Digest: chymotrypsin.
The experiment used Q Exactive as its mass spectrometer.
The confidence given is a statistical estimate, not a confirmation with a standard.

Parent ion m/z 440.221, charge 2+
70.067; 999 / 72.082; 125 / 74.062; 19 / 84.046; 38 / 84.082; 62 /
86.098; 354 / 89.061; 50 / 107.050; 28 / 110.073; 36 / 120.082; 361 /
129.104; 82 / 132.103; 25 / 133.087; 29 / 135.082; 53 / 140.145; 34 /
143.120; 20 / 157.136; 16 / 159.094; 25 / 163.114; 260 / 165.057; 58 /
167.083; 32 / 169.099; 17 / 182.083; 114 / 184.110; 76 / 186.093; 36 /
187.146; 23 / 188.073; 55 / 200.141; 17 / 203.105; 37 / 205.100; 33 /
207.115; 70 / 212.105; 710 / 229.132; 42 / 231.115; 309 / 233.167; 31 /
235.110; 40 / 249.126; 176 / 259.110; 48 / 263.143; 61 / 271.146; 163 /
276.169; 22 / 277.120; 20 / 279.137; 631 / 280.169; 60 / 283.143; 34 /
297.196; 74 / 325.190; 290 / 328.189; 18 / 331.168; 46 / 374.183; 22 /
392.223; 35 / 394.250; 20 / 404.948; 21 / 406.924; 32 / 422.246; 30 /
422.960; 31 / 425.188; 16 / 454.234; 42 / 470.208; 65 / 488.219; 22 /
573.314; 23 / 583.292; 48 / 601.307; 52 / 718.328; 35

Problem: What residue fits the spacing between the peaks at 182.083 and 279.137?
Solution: Gap of 97.054 observed, consistent with residue mass 97.053 for proline (P).

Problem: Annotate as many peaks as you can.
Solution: 182.083 [y1 +Y], 279.137 [y2 +P], 392.223 [y3 +L], 277.120 [b2 +EF], 488.219 [b4 +PN], 601.307 [b5 +L], 259.110 [b2-H2O], 470.208 [b4-H2O], 583.292 [b5-H2O], 249.126 [a2], 184.110 [internal PN-CO], 212.105 [internal PN], 325.190 [internal PNL], 422.246 [internal PNLP], 70.067 [immonium P], 84.046 [immonium E-H2O], 86.098 [immonium L/I], 120.082 [immonium F]

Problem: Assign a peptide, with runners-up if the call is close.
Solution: EFPNLPY
P(correct): 95%
Alternatives: none

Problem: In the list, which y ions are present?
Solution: y1, y2 and y3.